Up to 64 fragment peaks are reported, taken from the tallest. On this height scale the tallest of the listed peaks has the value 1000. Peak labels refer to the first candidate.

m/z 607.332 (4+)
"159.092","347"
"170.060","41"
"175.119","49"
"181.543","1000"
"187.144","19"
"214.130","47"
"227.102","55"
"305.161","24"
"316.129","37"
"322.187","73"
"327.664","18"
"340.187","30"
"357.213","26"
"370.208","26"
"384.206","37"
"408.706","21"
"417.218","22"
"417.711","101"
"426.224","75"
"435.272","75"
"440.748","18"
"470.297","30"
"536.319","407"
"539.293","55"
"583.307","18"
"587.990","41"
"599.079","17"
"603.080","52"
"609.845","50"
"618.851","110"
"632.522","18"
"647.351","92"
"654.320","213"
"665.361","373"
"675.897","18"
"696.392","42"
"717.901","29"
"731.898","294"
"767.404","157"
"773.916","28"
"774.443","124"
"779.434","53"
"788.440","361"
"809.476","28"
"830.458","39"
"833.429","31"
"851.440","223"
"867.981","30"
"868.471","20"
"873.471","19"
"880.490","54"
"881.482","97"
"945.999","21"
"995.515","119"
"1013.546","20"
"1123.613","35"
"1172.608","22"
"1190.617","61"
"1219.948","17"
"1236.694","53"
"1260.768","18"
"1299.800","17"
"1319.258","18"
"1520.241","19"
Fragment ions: 175.12 -> y1 +R, 322.19 -> y2 +F, 435.27 -> y3 +L, 536.32 -> y4 +T, 665.36 -> y5 +E, 851.44 -> y6 +W, 426.22 -> y6^2, 1190.62 -> y9 +PEI, 773.92 -> y12^2 +DKL, 830.46 -> y13^2 +I, 214.13 -> b2 +GR, 539.29 -> b5 +PLD, 654.32 -> b6 +D, 327.66 -> b6^2, 767.40 -> b7 +I, 384.21 -> b7^2, 880.49 -> b8 +I, 440.75 -> b8^2, 995.52 -> b9 +D, 1123.61 -> b10 +K, 1236.69 -> b11 +L, 618.85 -> b11^2, 731.90 -> b13^2 +PE, 788.44 -> b14^2 +I, 881.48 -> b15^2 +W, 587.99 -> b15^3, 946.00 -> b16^2 +E, 305.16 -> y2-NH3, 647.35 -> y5-H2O, 833.43 -> y6-H2O, 417.22 -> y6-H2O^2, 417.71 -> y6-NH3^2, 1172.61 -> y9-H2O, 609.85 -> b11-H2O^2, 779.43 -> b14-H2O^2, 603.08 -> parent-NH3^4, 227.10 -> internal PE, 316.13 -> internal WE, 340.19 -> internal LPE, 357.21 -> internal IDK, 470.30 -> internal IIDK, 159.09 -> immonium W
Peptide call: GRPLDDIIDKLPEIWETLFR
Probability correct: 99%
Competing matches: none
Modified residues: none | Theoretical neutral mass: 2425.3005 Da | Residues the ladder does not order: G1-R2, P3-D5, P12-E13

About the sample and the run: The sample originates from Homo sapiens. Conditions of this sample: strain: HCT116; material: cells; genotype: RPN11 biotin-TEV tagged knock-in; treatment: in situ SDA UV crosslinking. Digestion protease: trypsin. Spectrometer: Orbitrap Eclipse.